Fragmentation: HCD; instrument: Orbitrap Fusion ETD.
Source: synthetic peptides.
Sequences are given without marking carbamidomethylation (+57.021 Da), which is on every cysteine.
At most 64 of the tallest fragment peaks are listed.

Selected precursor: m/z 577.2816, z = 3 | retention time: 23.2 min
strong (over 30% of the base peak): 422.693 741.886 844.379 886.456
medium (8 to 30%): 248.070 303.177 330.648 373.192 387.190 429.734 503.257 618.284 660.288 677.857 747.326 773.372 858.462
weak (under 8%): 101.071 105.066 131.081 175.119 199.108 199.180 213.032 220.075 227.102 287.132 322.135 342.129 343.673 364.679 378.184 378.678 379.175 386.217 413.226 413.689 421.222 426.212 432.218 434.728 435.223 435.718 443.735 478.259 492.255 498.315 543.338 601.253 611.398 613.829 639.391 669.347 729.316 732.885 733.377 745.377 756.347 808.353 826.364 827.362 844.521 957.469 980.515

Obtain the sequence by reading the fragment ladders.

The precursor m/z of 577.2816 at charge 3+ translates to a neutral mass of 1728.823 Da.

Series: y; read from: C-terminus; start: water plus a proton (19.018):
y1 175.119: +156.101 = R
y2 303.177: +128.058 = Q
y3 432.218: +129.041 = E
y4 503.257: +71.039 = A
y5 618.284: +115.027 = D
y6 747.326: +129.042 = E
y7 844.379: +97.053 = P
y8 957.469: +113.090 = L/I
Step from the final y ion to the whole peptide (MH+): 772.36 = residues left unassigned

b ions, from the N-terminus, starting at a proton (1.007):
b2 248.070: +247.063 = maybe C(+57.02) + S; order not shown
b 660.288: +412.218 = residues left unassigned
b 773.372: +113.084 = L/I
b 886.456: +113.084 = L/I

These singly charged ions give only part of the sequence: [247.063 Da][412.218 Da]LLPEDAEQR. Leu and Ile weigh the same, so both are written L.

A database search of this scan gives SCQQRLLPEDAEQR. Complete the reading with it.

Gap 247.063 -> SC(cam) (247.063)
Gap 412.218 -> QQR (412.218)
The whole peptide comes to 1728.821 Da, against 1728.823 measured.

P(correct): 99%
Peak assignments: {"175.119": "y1", "303.177": "y2", "432.218": "y3", "503.257": "y4", "618.284": "y5", "747.326": "y6", "844.379": "y7", "422.693": "y7^2", "957.469": "y8", "613.829": "y10^2", "677.857": "y11^2", "741.886": "y12^2", "248.070": "b2", "660.288": "b5", "330.648": "b5^2", "773.372": "b6", "387.190": "b6^2", "886.456": "b7", "443.735": "b7^2", "492.255": "b8^2", "601.253": "y5-NH3", "729.316": "y6-H2O", "826.364": "y7-H2O", "413.689": "y7-H2O^2", "669.347": "y11-NH3^2", "732.885": "y12-H2O^2", "733.377": "y12-NH3^2", "322.135": "b5-NH3^2", "756.347": "b6-NH3", "378.184": "b6-H2O^2", "378.678": "b6-NH3^2", "434.728": "b7-H2O^2", "435.223": "b7-NH3^2", "220.075": "a2", "745.377": "a6", "858.462": "a7", "199.108": "internal PE-CO", "227.102": "internal PE", "342.129": "internal PED", "413.226": "internal QQR", "101.071": "imm. Q", "379.175": "b6-NH3^2 13C", "435.718": "b7-NH3^2 13C"}